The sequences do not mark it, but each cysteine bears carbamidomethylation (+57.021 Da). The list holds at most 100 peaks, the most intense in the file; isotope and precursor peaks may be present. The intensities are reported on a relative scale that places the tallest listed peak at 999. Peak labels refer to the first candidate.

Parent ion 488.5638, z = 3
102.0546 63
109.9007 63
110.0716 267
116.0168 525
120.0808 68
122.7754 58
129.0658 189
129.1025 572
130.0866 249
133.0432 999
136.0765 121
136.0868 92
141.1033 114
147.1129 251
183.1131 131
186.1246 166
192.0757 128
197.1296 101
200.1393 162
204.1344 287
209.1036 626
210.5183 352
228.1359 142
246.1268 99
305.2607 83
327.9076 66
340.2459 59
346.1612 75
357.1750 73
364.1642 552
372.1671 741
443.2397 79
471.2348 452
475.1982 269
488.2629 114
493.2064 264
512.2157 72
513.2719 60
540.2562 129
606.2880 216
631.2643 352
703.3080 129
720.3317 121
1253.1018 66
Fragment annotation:
mz,ion
147.1129,y1+ +K
204.1344,y2+ +G
364.1642,y3+ +C
493.2064,y4+ +E
606.2880,y5+ +I
720.3317,y6+ +N
209.1036,b2+ +AH
372.1671,b3+ +Y
471.2348,b4+ +V
631.2643,b5+ +C
129.1025,y1-H2O+
130.0866,y1-NH3+
186.1246,y2-H2O+
475.1982,y4-H2O+
703.3080,y6-NH3+
443.2397,a4+
200.1393,internal LN-CO
228.1359,internal LN
357.1750,internal NIE
102.0546,immonium E
110.0716,immonium H
133.0432,immonium C(cam)
136.0765,immonium Y
Ranking:
#1 AHYVCLNIECGK - secure
PTMs: only the fixed ones
Mass error: -0.1 ppm
Intensity explained: 73%
Source protein: Small ribosomal subunit protein bS6 (rpsF, Q0K9E5)
Location: 57-68
Organism: Cupriavidus necator
Neutral mass: 1462.670 Da
Order not fixed by the main ion series: A1-H2

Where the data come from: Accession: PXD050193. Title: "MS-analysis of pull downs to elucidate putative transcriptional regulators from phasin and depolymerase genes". The sample material stems from Cupriavidus necator H16. Conditions of this sample: strain: Re2058/pCB113 (derived from H16); material: promoter pull-down eluate from crude protein extract; medium: mineral salts medium with canola oil and urea; treatment: promoter DNA pull-down. Protein cleavage by trypsin. MS/MS acquired on Q Exactive HF. The software merged each recognised isotope cluster into one peak at charge 1.